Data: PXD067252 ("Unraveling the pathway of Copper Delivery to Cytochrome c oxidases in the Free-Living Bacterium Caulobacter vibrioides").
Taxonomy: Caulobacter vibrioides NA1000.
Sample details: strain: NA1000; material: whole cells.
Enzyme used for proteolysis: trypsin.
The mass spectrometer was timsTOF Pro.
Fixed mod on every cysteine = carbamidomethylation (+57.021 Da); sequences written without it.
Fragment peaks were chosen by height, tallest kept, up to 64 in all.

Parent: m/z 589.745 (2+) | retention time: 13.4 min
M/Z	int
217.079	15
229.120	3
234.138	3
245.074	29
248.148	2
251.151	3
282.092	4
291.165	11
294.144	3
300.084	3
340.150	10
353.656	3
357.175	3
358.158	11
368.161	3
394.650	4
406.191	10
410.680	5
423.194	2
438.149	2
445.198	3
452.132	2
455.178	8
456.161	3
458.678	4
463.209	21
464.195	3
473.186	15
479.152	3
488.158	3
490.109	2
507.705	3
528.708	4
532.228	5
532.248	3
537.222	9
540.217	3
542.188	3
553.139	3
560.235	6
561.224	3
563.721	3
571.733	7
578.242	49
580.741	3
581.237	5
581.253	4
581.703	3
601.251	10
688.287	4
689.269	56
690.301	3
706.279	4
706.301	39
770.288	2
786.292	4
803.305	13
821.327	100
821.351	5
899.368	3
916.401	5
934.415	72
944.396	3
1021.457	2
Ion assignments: 291.165 = y3, 406.191 = y4, 463.209 = y5, 578.242 = y6, 706.301 = y7, 353.656 = y7^2, 821.327 = y8, 934.415 = y9, 532.228 = y10^2, 245.074 = b2, 358.158 = b3, 473.186 = b4, 601.251 = b5, 445.198 = y5-18, 560.235 = y6-18, 561.224 = y6-17, 688.287 = y7-18, 689.269 = y7-17, 803.305 = y8-18, 916.401 = y9-18, 340.150 = b3-18, 455.178 = b4-18, 217.079 = a2, 580.741 = precursor-18^2, 581.237 = precursor-17^2, 229.120 = internal-LD, 357.175 = internal-LDQ
Proposed sequence: DELDQN[Deamidated]GDGSK - 0.99
Modified residues: deamidation on N6
Chemical formula: C45H71N13O24
Theoretical neutral mass: 1177.4735 Da
Matched intensity: 80%
From protein: Glycosyltransferase (CCNA_00466, A0A0H3C5G9)
Organism: Caulobacter vibrioides
Precursor neutral mass: 1177.475 Da
Order taken from the database: G9-K11